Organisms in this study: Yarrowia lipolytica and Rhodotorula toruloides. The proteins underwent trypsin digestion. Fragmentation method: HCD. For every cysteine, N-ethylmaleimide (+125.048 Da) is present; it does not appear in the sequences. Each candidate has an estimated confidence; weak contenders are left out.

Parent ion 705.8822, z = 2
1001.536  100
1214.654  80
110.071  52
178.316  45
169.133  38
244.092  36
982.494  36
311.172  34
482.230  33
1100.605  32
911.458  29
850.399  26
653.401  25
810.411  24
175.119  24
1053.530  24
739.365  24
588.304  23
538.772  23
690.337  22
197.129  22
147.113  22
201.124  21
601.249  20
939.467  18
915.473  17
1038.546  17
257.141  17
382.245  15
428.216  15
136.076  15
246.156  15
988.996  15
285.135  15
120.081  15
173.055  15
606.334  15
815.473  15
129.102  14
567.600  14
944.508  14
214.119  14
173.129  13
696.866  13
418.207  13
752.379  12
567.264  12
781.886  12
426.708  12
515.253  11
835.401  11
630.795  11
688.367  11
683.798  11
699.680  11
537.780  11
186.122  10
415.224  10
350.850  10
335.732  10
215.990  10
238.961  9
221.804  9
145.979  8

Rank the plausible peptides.
1. PVNVGEEGEVLIR, probability 99%

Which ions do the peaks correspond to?
a2 (169.133); y1 (175.119); b2 (197.129); b3 (311.172); parent-H2O++ (696.866); y7 (815.473); y8 (944.508); y9 (1001.536); y10 (1100.605); y11 (1214.654)

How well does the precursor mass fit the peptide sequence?
By calculation the m/z is 705.8830, which means an error of -1.1 ppm.

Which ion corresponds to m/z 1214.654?
You are looking at y11 at m/z 1214.654, which corresponds to the last 11 residues (NVGEEGEVLIR), charge 1+.

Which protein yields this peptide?
RHTO0S04e00848g1_1 (RHTO0S_04e00848g, A0A061ANA7, Rhodotorula toruloides), residues 448 to 460 (other genes whose proteins hold it: 2).

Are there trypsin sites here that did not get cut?
Zero missed sites.